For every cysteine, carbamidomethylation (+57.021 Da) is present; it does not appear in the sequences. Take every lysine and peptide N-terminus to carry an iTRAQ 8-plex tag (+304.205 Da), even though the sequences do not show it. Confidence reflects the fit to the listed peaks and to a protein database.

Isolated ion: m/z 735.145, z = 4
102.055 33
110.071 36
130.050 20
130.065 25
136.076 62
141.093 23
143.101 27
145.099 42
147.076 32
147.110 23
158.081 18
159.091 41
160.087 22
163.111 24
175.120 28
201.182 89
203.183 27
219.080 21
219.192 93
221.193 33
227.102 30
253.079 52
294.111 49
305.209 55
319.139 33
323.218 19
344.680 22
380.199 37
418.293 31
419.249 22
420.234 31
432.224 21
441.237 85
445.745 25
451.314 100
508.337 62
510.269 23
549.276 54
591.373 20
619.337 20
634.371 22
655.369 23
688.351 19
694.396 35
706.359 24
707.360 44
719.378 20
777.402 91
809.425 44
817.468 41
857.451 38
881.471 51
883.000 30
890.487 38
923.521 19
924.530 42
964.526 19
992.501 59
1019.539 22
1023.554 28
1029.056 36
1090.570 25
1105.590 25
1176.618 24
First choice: NAESAIEALKEYEPEM[Oxidation]GK
Estimated confidence: almost certain, 99%
Monoisotopic mass: 2936.5569 Da | Bond coverage: 13 of 17 | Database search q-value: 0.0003 | Residues whose order the peaks leave open: A2-E3, L9-E11, P14-E15
Peak assignments: 102.055 [immonium E], 136.076 [immonium Y], 419.249 [b1], 441.237 [y5²⁺], 451.314 [y1], 508.337 [y2], 591.373 [y3-CH4SO], 619.337 [b3], 655.369 [y3], 688.351 [b4-H2O], 706.359 [b4], 777.402 [b5], 817.468 [y5-CH4SO], 881.471 [y5], 883.000 [b11²⁺], 890.487 [b6], 964.526 [b12²⁺], 992.501 [y6-H2O], 1019.539 [b7], 1029.056 [b13²⁺], 1090.570 [b8]

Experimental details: Sample from Penaeus vannamei. Hepatopancreas protein extraction, iTRAQ labelling of pooled subgroups (3 per group), LC-MS/MS on a Q Exactive HF. Recorded for this sample: material: hepatopancreas; treatment: white spot syndrome virus infection; time: 12 h post infection. The peptides result from digestion with trypsin. Analysis was carried out on Q Exactive HF.